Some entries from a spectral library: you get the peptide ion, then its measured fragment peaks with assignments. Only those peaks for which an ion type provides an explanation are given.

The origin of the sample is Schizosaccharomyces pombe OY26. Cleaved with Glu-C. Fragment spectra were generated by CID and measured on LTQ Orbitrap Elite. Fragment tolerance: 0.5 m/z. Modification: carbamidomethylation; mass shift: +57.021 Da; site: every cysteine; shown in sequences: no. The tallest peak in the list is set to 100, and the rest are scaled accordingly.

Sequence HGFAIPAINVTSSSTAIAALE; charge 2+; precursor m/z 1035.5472
526.2 ... 42 b5,
527.2 ... 8 b5 iso1,
757.3 ... 38 y8-H2O,
758.2 ... 18 y8-H2O iso1,
807.4 ... 20 b8,
808.3 ... 9 b8 iso1,
834.7 ... 21 b17++,
870.2 ... 57 b18++,
904.3 ... 18 b9-NH3,
905.6 ... 100 b19++,
921.5 ... 20 b9,
922.4 ... 11 b9 iso1,
962.3 ... 51 b20++,
1002.5 ... 7 b10-H2O,
1003.5 ... 10 b10-NH3,
1121.6 ... 9 b11,
1149.5 ... 21 y12,
1150.6 ... 13 y12 iso1,
1263.6 ... 6 y13,
1544.8 ... 17 y16,
1545.8 ... 11 y16 iso1,
1554.8 ... 12 b16,
1555.8 ... 6 b16 iso1,
1657.8 ... 5 y17,
1667.9 ... 14 b17,
1668.9 ... 17 b17 iso1,
1738.9 ... 6 b18
Conf.: 0.99

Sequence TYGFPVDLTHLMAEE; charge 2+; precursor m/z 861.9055
259.0 ... 5 y2-H2O,
322.0 ... 17 b3,
348.1 ... 3 y3,
441.2 ... 16 a4,
451.1 ... 2 b4-H2O,
469.2 ... 8 b4,
470.3 ... 2 b4 iso1,
479.3 ... 2 y4,
592.3 ... 2 y5,
628.2 ... 11 y11++,
665.4 ... 3 b6,
701.5 ... 4 y12++,
711.3 ... 3 y6-H2O,
729.3 ... 5 y6,
830.4 ... 15 y7,
831.4 ... 6 y7 iso1,
875.5 ... 2 b8-H2O,
943.4 ... 6 y8,
1058.5 ... 10 y9,
1059.5 ... 8 y9 iso1,
1131.6 ... 3 b10,
1132.6 ... 2 b10 iso1,
1157.6 ... 4 y10,
1158.6 ... 2 y10 iso1,
1244.7 ... 7 b11,
1245.7 ... 4 b11 iso1,
1254.6 ... 100 y11,
1255.6 ... 60 y11 iso1,
1375.7 ... 12 b12,
1376.7 ... 10 b12 iso1,
1446.8 ... 10 b13,
1447.8 ... 8 b13 iso1,
1458.8 ... 13 y13,
1459.8 ... 10 y13 iso1
Conf.: 0.99